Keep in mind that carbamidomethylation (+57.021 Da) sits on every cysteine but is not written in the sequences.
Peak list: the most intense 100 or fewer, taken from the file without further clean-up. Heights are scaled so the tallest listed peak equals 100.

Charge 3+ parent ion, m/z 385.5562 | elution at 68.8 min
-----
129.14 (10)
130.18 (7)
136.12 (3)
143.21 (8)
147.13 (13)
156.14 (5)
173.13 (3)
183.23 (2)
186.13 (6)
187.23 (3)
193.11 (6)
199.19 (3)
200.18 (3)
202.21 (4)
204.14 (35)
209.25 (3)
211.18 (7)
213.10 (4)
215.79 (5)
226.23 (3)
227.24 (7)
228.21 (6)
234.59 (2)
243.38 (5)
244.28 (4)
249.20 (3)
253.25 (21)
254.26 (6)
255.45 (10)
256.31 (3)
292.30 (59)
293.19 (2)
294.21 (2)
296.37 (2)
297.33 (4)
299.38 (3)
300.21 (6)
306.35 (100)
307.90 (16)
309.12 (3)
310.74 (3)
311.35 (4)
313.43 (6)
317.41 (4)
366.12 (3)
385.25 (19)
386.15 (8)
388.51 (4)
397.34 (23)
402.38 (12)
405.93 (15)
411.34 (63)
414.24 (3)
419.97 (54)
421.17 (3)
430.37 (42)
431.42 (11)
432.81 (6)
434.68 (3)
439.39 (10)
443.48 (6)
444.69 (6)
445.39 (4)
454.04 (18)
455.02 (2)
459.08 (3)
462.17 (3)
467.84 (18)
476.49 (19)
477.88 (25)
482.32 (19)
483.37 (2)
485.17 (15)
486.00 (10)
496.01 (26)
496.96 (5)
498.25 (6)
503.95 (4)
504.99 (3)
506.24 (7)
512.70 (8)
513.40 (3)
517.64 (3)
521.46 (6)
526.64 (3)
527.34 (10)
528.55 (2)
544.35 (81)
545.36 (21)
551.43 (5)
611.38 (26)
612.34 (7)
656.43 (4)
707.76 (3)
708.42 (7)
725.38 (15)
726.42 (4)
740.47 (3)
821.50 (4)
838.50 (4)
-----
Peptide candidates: {"LRDPENLLGK": 0.99}
Mods: none | Chemical formula: C50H87N15O16 | Theoretical neutral mass: 1153.6455 Da | Explained intensity: 47% | Bond coverage: 6 of 9 | Observed mass: 1153.647 Da | Order taken from the database: L1-P4
Marked peaks: y1-H2O (129.14), y1 (147.13), y2 (204.14), b2-NH3 (253.25), b5 2+ (306.35), b7 2+ (419.97), y4 (430.37), y4 13C (431.42), b8 2+ (476.49), b4 (482.32), b4 13C (483.37), b9-H2O 2+ (496.01), y5-NH3 (527.34), y5 (544.35), y5 13C (545.36), b5 (611.38), b5 13C (612.34), b6 (725.38), b6 13C (726.42), b7 (838.50)

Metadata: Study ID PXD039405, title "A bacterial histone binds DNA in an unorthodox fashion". Sample conditions: organism: Bdellovibrio bacteriovorus; material: cells; extract: sucrose gradient top fraction (soluble cytosolic proteins); method: LTQ Orbitrap Velos, CID, 120 min stepped gradient. Digested with trypsin. The data were collected using CID fragmentation. Fragment m/z values are accurate only to about 0.5.